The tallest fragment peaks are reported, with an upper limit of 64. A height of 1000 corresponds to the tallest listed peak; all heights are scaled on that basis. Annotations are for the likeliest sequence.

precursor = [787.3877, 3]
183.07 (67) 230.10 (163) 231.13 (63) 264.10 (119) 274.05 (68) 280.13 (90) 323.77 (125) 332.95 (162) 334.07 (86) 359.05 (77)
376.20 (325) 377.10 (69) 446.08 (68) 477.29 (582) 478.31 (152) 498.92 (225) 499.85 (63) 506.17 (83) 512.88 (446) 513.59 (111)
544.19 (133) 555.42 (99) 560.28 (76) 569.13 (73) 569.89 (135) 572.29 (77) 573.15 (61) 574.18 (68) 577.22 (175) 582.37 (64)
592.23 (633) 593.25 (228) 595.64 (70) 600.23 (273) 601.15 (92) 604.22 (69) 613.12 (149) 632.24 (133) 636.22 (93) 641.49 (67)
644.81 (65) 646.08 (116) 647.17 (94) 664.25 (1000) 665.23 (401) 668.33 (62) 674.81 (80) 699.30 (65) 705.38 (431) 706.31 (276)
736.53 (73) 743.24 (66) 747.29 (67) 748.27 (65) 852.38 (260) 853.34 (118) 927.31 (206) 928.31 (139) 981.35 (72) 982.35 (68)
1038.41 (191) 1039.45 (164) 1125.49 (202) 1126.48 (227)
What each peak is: {"y1 +K[TMT6plex]": 376.20, "y2 +T": 477.29, "y3 +D": 592.23, "y4 +L": 705.38, "y5 +F": 852.38, "y6 +E": 981.35, "y7 +G": 1038.41, "y8 +S": 1125.49, "y10^2+ +PL": 668.33, "b1 +[TMT6plex]-E": 359.05, "b2 +M[Oxidation]": 506.17, "b3 +A": 577.22, "b4 +S": 664.25, "y3-H2O": 574.18, "b7-H3PO4": 927.31, "b8-H3PO4^2+": 512.88, "b11-H3PO4^2+": 641.49, "a4": 636.22, "y1 13C": 377.10, "y2 13C": 478.31, "y3 13C": 593.25, "b4 13C": 665.23, "y5 13C": 853.34, "b7-H3PO4 13C": 928.31}
Match: [TMT6plex]-EM[Oxidation]ASPPS[Phospho]PLSGEFLDTK[TMT6plex]
Match confidence: probable, 95%
Runners-up: n/a
Modified residues: a TMT 6/10/11-plex tag on the N-terminus, oxidation on M2, phosphorylation on S7 and a TMT 6/10/11-plex tag on K17; Formula: C95[13C]8H165N20[15N]2O36PS; Monoisotopic mass: 2359.1424 Da; Precursor mass error: -0.5 ppm; Explained intensity: 58%; Stretches of unproven order: P5-S7, P8-L9

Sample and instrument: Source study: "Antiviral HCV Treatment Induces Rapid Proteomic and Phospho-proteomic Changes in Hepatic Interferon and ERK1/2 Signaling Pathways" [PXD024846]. Species of origin: Homo sapiens. Conditions of this sample: material: liver biopsy; clinical group: chronic hepatitis C virus infection; treatment: before and after direct-acting antiviral therapy mixed in TMT plex. Spectra from Orbitrap Fusion. Fragments were measured at unit resolution, so match them within 0.5 m/z.